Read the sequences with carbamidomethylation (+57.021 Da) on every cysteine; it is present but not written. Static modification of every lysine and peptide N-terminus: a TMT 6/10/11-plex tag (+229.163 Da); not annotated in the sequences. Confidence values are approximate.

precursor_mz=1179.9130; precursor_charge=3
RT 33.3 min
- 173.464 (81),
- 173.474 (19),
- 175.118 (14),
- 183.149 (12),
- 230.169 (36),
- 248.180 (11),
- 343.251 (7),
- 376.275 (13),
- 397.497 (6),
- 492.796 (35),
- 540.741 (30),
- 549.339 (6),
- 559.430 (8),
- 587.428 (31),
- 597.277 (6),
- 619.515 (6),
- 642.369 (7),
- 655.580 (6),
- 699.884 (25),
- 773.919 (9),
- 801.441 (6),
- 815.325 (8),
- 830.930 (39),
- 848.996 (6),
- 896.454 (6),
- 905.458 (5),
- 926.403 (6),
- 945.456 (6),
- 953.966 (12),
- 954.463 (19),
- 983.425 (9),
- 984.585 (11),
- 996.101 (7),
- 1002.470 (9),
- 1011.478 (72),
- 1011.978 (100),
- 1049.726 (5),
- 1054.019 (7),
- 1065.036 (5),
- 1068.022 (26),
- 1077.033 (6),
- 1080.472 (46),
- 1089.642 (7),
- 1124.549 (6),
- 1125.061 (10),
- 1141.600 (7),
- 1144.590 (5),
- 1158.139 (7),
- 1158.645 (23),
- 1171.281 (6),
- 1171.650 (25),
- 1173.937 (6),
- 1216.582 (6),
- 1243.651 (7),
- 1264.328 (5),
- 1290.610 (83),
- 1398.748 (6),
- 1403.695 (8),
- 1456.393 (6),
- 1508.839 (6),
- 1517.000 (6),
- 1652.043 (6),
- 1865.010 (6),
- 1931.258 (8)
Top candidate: KPGQDIGEDFDMDDLLPLPGSCEEVFR (high)
Mods: only the fixed ones | Elemental formula: C149[13C]8H243N35[15N]2O51S2 | Explained intensity: 63% | Backbone bonds with an ion: 16 of 26 | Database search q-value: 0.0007 | Source protein: AMP deaminase (CTHT_0003200, G0RZJ7) | Protein positions: 401-427 | Protein's organism: Chaetomium thermophilum | Stretches of unproven order: P2-D5, G7-E8, F10-D11, S21-F26
Interpreted peaks: 175.118 = y1 +R; 926.403 = y7; 983.425 = y8 +G; 1080.472 = y9 +P; 540.741 = y9^2; 597.277 = y10^2 +L; 1290.610 = y11 +P; 1403.695 = y12 +L; 587.428 = b1 +K; 984.585 = b5; 492.796 = b5^2; 549.339 = b6^2 +I; 642.369 = b8^2 +GE; 1398.748 = b9 +D; 699.884 = b9^2; 830.930 = b11^2 +FD; 896.454 = b12^2 +M; 953.966 = b13^2 +D; 1011.478 = b14^2 +D; 1068.022 = b15^2 +L; 945.456 = b13-NH3^2; 1002.470 = b14-H2O^2; 559.430 = a1; 230.169 = intact tag; 954.463 = b13^2 iso1; 1011.978 = b14^2 iso1

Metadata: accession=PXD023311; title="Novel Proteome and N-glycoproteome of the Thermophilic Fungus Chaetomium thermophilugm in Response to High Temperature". The sample was sourced from Thermochaetoides thermophila. Conditions of this sample: strain: CGMCC 3.17990; material: mycelium; medium: CCM medium; time: 3 days growth; temperature: 30, 50 and 55 °C mixed in one TMT set; fraction: 10. Enzyme used for proteolysis: trypsin. Mass spectrometer: Q Exactive Plus. Fragmentation method: HCD.